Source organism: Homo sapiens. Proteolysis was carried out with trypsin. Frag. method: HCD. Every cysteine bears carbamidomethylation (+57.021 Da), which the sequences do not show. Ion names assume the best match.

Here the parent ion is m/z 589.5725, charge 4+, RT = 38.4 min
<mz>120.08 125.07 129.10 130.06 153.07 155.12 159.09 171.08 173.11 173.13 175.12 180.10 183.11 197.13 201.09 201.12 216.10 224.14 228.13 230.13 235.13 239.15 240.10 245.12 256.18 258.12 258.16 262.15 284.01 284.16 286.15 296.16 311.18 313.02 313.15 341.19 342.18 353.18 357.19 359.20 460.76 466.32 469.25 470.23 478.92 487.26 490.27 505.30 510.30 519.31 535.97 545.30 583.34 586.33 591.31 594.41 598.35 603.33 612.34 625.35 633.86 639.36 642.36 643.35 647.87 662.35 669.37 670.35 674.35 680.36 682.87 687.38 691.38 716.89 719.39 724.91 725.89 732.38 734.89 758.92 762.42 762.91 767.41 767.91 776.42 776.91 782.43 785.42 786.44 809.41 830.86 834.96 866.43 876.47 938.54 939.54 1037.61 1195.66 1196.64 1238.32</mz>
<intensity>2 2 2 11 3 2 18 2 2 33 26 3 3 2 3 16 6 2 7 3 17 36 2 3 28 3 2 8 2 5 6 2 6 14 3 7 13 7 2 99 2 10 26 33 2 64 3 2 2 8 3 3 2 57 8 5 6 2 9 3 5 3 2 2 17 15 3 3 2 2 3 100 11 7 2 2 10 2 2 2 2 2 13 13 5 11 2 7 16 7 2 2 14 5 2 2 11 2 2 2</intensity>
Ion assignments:
m/z 175.12: y1
m/z 262.15: y2
m/z 359.20: y3
m/z 180.10: y3++
m/z 487.26: y4
m/z 586.33: y5
m/z 687.38: y6
m/z 256.18: b2
m/z 466.32: b4
m/z 594.41: b5
m/z 938.54: b8
m/z 1037.61: b9
m/z 519.31: b9++
m/z 612.34: b10++
m/z 647.87: b11++
m/z 691.38: b12++
m/z 734.89: b13++
m/z 490.27: b13+++
m/z 785.42: b14++
m/z 834.96: b15++
m/z 245.12: y2-NH3
m/z 341.19: y3-H2O
m/z 342.18: y3-NH3
m/z 469.25: y4-H2O
m/z 470.23: y4-NH3
m/z 235.13: y4-H2O++
m/z 670.35: y6-NH3
m/z 239.15: b2-NH3
m/z 120.08: b2-NH3++
m/z 510.30: b9-H2O++
m/z 682.87: b12-NH3++
m/z 725.89: b13-H2O++
m/z 776.91: b14-NH3++
m/z 876.47: b16-H2O++
m/z 173.13: int TV-CO
m/z 183.11: int TV-H2O
m/z 201.12: int TV
m/z 216.10: int NT
m/z 228.13: int VQ
m/z 230.13: int WA-CO
m/z 258.12: int WA
m/z 258.16: int VW-CO
m/z 286.15: int VW
m/z 313.15: int QPS
m/z 357.19: int VWA
m/z 159.09: immonium W
m/z 939.54: b8 isotope
Sequence: VRPLKNTEVWASSTVTVQPSR (very high)
Modifications: none
Elemental formula: C103H171N31O32
Theoretical neutral mass: 2354.2706 Da
Error: -4.1 ppm
Bond coverage: 16 of 20
From protein: Probable tRNA methyltransferase 9B (TRMT9B, Q9P272)
Residues: 268-288
Precursor neutral mass: 2354.261 Da